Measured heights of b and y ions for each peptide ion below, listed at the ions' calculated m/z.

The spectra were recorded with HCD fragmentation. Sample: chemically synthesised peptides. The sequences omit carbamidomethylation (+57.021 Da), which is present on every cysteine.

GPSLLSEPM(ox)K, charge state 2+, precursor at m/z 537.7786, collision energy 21
607.276=999 "y5"
720.360=731 "y6"
468.282=417 "b5"
391.201=329 "y3"
355.198=298 "b4"
520.244=240 "y4"
920.476=235 "y8"
242.114=229 "b3"
833.444=157 "y7"
155.081=153 "b2"
555.314=107 "b6"
509.268=105 "y9++"
684.356=100 "b7"
147.113=78 "y1"
928.444=61 "b9"
460.742=56 "y8++"
360.683=15 "y6++"
294.148=14 "y2"
417.225=12 "y7++"
781.409=6 "b8"

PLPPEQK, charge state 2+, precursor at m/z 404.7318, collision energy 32
598.320=999 "y5"
501.267=291 "y4"
211.144=244 "b2"
299.663=175 "y5++"
147.113=88 "y1"
275.171=57 "y2"

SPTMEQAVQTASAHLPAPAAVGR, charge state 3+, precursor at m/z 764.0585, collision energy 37
738.426=999 "y8"
851.510=173 "y9"
185.092=147 "b2"
988.569=124 "y10"
286.140=122 "b3"
175.119=107 "y1"
570.336=94 "y6"
1146.638=79 "y12"
1318.723=71 "y14"
1059.606=61 "y11"
546.223=47 "b5"
1217.675=46 "y13"
745.319=27 "b7"
1446.781=26 "y15"
641.373=25 "y7"
844.387=25 "b8"
232.140=24 "y2"
808.947=21 "y17++"
773.428=18 "y16++"
1144.530=18 "b11"
980.483=16 "b20++"
331.209=14 "y3"

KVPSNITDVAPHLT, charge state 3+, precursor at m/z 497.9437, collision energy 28
467.261=999 "y4"
526.298=876 "b5"
752.394=580 "y7"
538.298=568 "y5"
639.382=469 "b6"
853.441=411 "y8"
855.457=351 "b8"
637.367=321 "y6"
370.208=276 "y3"
370.719=211 "b7++"
228.171=207 "b2"
320.195=91 "b6++"
427.224=75 "y8++"
428.232=67 "b8++"
740.430=59 "b7"
954.525=57 "b9"
120.066=51 "y1"
632.830=49 "y12++"
269.653=48 "y5++"
319.187=40 "y6++"
477.766=30 "b9++"
233.150=28 "y2"
325.223=26 "b3"
234.134=25 "y4++"
263.653=17 "b5++"
376.701=9 "y7++"
483.766=9 "y9++"
966.525=7 "y9"